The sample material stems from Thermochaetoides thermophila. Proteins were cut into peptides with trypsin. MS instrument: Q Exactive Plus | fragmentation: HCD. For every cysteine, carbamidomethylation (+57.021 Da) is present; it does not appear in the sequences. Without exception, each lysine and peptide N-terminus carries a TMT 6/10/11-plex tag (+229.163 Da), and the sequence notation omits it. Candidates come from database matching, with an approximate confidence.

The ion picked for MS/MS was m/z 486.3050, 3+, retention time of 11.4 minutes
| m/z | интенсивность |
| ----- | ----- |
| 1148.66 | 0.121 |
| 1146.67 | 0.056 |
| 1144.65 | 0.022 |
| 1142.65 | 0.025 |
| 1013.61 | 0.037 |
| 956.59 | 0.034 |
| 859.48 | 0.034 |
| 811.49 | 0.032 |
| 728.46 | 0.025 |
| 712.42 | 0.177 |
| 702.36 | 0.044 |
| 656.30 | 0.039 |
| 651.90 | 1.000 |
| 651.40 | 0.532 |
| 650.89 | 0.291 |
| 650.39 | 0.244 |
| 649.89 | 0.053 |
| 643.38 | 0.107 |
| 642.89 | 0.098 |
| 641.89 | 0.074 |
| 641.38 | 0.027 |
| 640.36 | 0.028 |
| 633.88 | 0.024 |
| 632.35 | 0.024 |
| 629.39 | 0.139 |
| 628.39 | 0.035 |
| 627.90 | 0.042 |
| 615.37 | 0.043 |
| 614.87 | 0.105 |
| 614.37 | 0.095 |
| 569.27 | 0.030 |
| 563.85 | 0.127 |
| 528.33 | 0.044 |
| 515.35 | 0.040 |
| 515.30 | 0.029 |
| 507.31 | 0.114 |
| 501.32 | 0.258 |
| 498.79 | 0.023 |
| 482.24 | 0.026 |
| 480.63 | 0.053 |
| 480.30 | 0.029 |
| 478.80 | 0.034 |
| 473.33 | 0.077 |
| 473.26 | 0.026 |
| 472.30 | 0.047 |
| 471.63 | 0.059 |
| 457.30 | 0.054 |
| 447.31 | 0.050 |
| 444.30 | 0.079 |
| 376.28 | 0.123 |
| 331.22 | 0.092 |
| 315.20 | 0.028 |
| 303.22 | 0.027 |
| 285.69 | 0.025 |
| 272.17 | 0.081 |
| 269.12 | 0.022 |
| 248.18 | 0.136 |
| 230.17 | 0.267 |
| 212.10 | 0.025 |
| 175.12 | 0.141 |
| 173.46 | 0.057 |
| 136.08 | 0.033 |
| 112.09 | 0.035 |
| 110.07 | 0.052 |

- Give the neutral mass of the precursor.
  1455.893 Da, found by subtracting 1.00728 from the m/z and multiplying the difference by 3.

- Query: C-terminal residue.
  R, that is, arginine.

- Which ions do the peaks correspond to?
  175.12 -> y1+; 956.59 -> y6+; 478.80 -> y6++; 1013.61 -> y7+; 507.31 -> y7++; 563.85 -> y8++; 331.22 -> b1+; 444.30 -> b2+; 501.32 -> b3+; 712.42 -> b5+; 811.49 -> b6+; 641.89 -> b8++; 515.35 -> y2-NH3+; 629.39 -> y3-NH3+; 315.20 -> y3-NH3++; 728.46 -> y4-NH3+; 498.79 -> y7-NH3++; 303.22 -> a1+; 473.33 -> a3+; 480.30 -> parent-H2O+++; 480.63 -> parent-NH3+++; 269.12 -> int GPN; 112.09 -> imm R-NH3; 230.17 -> whole tag

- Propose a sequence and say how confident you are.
  TIGPNVNKR
Match confidence: 99%

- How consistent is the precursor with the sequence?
  That is an error of +0.3 ppm, since the calculated m/z is 486.3049.

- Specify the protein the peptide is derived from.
  Band 7 domain-containing protein (CTHT_0019930, G0S372, Chaetomium thermophilum), residues 69 to 77.

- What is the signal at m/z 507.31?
  m/z 507.31 = y7++; the last 7 residues (GPNVNKR), charge 2+.

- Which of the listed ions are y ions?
  y1, y6, y7 and y8.